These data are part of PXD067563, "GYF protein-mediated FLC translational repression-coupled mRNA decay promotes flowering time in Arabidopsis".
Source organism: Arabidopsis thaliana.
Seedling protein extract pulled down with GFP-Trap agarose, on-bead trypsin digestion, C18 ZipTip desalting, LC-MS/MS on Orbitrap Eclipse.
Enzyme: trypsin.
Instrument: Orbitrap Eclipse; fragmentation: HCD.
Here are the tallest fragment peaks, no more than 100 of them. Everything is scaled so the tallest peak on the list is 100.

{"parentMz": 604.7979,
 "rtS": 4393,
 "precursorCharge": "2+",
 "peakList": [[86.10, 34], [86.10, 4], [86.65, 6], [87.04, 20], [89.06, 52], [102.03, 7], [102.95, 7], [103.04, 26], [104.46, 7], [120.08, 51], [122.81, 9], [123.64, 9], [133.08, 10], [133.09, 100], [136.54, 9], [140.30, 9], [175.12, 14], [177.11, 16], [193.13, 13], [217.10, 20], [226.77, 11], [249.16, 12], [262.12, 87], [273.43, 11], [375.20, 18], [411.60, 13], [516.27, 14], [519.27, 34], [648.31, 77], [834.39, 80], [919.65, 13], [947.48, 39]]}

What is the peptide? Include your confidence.
FNLWEVMGGR (99%)

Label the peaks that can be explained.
[(86.10, "imm L/I"), (120.08, "imm F"), (175.12, "y_1"), (262.12, "b_2"), (375.20, "b_3"), (519.27, "y_5"), (648.31, "y_6"), (834.39, "y_7"), (947.48, "y_8")]

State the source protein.
NAD(P)H-quinone oxidoreductase subunit S, chloroplastic (ndhS, Q9T0A4), residues 53 to 62; number of other genes with the same peptide: 1.